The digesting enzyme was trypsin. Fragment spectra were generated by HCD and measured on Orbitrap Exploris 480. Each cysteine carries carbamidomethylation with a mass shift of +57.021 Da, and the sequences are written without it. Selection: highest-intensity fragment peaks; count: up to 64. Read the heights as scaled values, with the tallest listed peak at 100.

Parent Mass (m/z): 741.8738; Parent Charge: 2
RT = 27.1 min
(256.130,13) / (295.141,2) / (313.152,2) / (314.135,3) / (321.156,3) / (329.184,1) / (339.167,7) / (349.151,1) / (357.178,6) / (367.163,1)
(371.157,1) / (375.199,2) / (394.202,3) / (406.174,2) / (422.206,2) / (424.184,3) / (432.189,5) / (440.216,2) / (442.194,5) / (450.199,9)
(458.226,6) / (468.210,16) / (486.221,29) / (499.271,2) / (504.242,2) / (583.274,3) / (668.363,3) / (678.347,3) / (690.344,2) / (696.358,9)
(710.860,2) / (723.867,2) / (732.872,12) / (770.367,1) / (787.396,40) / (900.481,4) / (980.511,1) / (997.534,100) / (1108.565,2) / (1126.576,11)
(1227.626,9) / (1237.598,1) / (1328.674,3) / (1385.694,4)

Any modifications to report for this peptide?
Negative.

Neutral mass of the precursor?
1481.733 Da; that is (m/z − 1.00728) times 2.

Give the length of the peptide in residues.
A total of 14 residues.

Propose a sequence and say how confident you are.
PGTTEPIPSVEEAR
Confidence: firm

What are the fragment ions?
ion	m/z
b3	256.130
a4	329.184
b4-18	339.167
b4	357.178
y3	375.199
y7^2	394.202
a5	458.226
b5-18	468.210
b5	486.221
y9^2	499.271
y4	504.242
b6	583.274
a7	668.363
b7-18	678.347
y6	690.344
b7	696.358
p-18^2	732.872
y7-17	770.367
y7	787.396
y8	900.481
y9-17	980.511
y9	997.534
b11	1108.565
y10	1126.576
y11	1227.626
b12	1237.598
y12	1328.674
y13	1385.694

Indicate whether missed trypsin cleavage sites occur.
The peptide contains none.

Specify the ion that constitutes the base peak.
You are looking at y9 at m/z 997.534, which corresponds to the last 9 residues (PIPSVEEAR), charge 1+.

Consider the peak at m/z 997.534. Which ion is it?
The peak at m/z 997.534 comes from y9, that is, the last 9 residues (PIPSVEEAR), charge 1+.

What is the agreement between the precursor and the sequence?
Since the calculated m/z is 741.8754, the error works out to -2.1 ppm.